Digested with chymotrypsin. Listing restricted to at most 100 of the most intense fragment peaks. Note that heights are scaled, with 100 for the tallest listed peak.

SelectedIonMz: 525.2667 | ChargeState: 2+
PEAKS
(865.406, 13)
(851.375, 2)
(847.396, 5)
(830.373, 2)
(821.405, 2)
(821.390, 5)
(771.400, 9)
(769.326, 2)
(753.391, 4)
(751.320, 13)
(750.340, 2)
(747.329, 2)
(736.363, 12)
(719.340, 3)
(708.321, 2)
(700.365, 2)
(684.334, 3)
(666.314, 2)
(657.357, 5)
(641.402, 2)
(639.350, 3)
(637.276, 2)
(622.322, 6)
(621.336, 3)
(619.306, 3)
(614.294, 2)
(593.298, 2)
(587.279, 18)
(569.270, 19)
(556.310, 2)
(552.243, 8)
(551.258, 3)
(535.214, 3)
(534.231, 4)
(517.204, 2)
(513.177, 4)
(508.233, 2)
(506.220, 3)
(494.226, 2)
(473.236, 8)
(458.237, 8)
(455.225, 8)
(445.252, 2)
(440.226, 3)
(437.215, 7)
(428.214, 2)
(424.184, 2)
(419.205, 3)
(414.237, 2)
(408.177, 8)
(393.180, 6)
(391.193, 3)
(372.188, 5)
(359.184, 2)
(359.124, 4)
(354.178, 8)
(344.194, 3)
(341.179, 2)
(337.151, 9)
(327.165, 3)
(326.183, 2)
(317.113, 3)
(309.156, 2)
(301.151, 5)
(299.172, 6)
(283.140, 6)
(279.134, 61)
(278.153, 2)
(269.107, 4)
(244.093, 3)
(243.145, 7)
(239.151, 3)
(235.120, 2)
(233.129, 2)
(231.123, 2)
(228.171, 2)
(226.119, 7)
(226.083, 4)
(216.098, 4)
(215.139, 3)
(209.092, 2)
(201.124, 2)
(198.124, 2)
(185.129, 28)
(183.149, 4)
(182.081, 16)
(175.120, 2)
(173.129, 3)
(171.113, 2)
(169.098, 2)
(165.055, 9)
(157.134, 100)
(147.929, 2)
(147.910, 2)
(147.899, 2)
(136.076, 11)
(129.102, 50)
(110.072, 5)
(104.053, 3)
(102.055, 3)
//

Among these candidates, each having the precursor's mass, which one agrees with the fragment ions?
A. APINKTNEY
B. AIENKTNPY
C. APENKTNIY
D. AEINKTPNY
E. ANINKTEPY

Candidate B, AIENKTNPY.

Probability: 0.99
Marked peaks:
102.055: immonium E
136.076: immonium Y
157.134: a2
182.081: y1
185.129: b2
216.098: int(TN)
226.083: int(EN-H2O)
243.145: int(NK)
244.093: int(EN)
279.134: y2
326.183: int(NKT-H2O)
344.194: int(NKT)
354.178: int(ENK-H2O)
372.188: int(ENK)
393.180: y3
428.214: b4
458.237: int(NKTN)
473.236: int(ENKT)
494.226: y4
556.310: b5
622.322: y5
639.350: b6-H2O
657.357: b6
719.340: y6-NH3
736.363: y6
753.391: b7-H2O
771.400: b7
847.396: y7-H2O
865.406: y7